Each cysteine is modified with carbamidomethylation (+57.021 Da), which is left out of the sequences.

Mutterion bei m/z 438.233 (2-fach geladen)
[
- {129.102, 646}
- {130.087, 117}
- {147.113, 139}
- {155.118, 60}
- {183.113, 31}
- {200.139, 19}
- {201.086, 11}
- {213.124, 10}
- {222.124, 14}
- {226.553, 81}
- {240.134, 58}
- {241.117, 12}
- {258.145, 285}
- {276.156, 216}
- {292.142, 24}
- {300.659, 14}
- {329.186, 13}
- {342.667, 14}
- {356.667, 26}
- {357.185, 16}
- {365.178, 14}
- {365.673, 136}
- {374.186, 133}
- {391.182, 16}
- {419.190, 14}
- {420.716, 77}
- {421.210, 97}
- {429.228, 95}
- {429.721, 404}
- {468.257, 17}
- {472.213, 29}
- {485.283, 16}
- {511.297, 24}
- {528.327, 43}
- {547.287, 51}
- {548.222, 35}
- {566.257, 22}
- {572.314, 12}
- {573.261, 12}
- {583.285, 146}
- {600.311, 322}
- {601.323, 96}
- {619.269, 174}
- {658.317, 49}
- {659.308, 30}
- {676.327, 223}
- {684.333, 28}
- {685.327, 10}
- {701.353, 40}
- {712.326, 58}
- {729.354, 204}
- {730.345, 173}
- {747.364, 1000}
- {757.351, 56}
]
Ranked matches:
#1 KAERDEK (0.99)
Mods: none | Monoisotopic mass: 874.4508 Da | Bond coverage: 6 of 6 | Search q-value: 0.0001 | From protein: Molecular chaperone (Small heat shock protein) (Ferpe_0340, H9UAD8) | Stretches of unproven order: none
Annotation:
  129.102 y1-H2O+
  130.087 y1-NH3+
  147.113 y1+
  183.113 b2-NH3+
  200.139 b2+
  201.086 internal AE
  258.145 y2-H2O+
  276.156 y2+
  300.659 b5++
  329.186 b3+
  356.667 b6-NH3++
  365.178 b6++
  365.673 y6-NH3++
  374.186 y6++
  391.182 y3+
  429.228 prec-H2O++
  429.721 prec-NH3++
  468.257 b4-NH3+
  472.213 internal AERD
  485.283 b4+
  547.287 y4+
  572.314 a5+
  583.285 b5-NH3+
  600.311 b5+
  658.317 y5-H2O+
  676.327 y5+
  712.326 b6-NH3+
  729.354 b6+
  747.364 y6+

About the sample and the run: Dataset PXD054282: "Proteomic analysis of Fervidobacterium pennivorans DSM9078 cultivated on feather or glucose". The sample comes from Fervidobacterium pennivorans DSM 9078. Protease: trypsin. The data come from Orbitrap Exploris 480.